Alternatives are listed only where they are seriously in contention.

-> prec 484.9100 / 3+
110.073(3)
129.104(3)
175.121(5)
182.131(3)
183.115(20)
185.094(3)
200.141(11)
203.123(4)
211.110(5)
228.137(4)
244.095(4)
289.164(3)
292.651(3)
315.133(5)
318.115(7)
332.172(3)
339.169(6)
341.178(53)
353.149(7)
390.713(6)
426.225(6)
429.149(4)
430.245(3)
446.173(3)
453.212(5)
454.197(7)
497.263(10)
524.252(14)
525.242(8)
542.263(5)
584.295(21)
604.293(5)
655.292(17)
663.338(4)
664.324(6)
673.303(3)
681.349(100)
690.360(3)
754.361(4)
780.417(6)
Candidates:
* [+43.0058]-VQDRMVPSAHNR | firm, 99%
Molecular formula: C58H97N23O19S
Calculated monoisotopic mass: 1451.7052 Da
Precursor mass error: +2.1 ppm
Intensity explained: 62%
Protein: Dynein axonemal assembly factor 8 (DNAAF8, Q8IYS4)
Species: Homo sapiens
Precursor neutral mass: 1451.708 Da
Order taken from the database: V1-M5
Peak annotations: 175.12 y1 | 289.16 y2 | 426.23 y3 | 497.26 y4 | 584.30 y5 | 292.65 y5++ | 681.35 y6 | 341.18 y6++ | 780.42 y7 | 390.71 y7++ | 663.34 y6-H2O | 664.32 y6-NH3 | 332.17 y6-H2O++ | 525.24 b4-NH3 | 185.09 PS internal | 244.10 QD internal | 110.07 imm(H)

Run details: Species: Homo sapiens. The spectra were recorded with HCD fragmentation.